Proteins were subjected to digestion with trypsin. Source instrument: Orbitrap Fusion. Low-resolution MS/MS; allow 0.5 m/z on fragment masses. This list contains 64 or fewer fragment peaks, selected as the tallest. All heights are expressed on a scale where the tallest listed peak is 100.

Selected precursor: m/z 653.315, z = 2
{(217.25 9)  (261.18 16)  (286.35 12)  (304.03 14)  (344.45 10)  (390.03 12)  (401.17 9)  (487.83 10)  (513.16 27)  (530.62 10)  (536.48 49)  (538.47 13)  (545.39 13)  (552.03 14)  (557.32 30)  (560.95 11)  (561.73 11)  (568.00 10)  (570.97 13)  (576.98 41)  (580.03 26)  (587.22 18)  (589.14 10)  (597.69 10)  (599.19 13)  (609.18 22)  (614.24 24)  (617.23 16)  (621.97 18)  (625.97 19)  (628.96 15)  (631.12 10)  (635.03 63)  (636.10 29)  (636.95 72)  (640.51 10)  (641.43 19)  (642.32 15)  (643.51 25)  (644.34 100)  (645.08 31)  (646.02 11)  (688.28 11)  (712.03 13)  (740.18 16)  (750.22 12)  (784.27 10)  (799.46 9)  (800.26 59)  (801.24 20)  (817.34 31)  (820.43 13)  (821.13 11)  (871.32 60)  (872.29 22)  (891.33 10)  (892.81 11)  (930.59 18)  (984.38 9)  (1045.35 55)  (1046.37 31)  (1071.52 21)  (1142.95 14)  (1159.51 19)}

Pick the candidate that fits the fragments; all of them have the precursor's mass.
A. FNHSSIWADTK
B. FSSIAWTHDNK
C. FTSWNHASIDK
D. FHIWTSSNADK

Final answer: B, FSSIAWTHDNK. Tally of matched b and y ions: 4 for A, 13 for B, 4 for C and 2 for D.

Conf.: very strong
Peak identities: 644.34 (precursor-H2O++); 871.32 (y7); 800.26 (y6); 1045.35 (b9); 536.48 (y9++); 645.08 (precursor-NH3++); 1046.37 (b9 isotope); 513.16 (y4); 614.24 (y5); 872.29 (y7 isotope); 1071.52 (y9); 801.24 (y6 isotope); 1159.51 (b10); 261.18 (y2); 304.03 (b3-H2O); 984.38 (y8)